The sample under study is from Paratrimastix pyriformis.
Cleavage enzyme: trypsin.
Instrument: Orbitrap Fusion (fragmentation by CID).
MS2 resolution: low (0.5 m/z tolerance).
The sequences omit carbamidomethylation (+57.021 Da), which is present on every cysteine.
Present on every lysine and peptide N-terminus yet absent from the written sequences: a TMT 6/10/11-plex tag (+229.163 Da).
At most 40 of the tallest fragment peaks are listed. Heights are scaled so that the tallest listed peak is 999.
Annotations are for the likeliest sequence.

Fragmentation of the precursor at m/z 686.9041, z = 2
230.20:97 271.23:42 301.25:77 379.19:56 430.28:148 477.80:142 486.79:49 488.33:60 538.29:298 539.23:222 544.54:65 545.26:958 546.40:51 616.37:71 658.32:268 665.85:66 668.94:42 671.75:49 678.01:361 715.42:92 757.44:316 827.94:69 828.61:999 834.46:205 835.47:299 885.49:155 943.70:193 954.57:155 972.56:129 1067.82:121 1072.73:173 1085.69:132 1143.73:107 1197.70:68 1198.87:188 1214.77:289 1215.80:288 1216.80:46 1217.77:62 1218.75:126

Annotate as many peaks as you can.
488.33  y4
616.37  y5 +Q
715.42  y6 +V
828.61  y7 +L
943.70  y8 +D
1072.73  y9 +E
301.25  b1 +A
430.28  b2 +E
545.26  b3 +D
658.32  b4 +L
757.44  b5 +V
885.49  b6 +Q
972.56  b7 +S
1085.69  b8 +L
1198.87  b9 +L
271.23  y2-NH3
954.57  b7-H2O
1067.82  b8-H2O
678.01  p-H2O²⁺
546.40  b3 isotope

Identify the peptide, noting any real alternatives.
AEDLVQSLLR
Confidence: very strong, 99%

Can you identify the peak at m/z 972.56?
The ion b7 accounts for m/z 972.56: the first 7 residues (AEDLVQS), charge 1+.

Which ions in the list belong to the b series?
b1, b2, b3, b4, b5, b6, b7, b8 and b9.

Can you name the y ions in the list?
y4, y5, y6, y7, y8 and y9.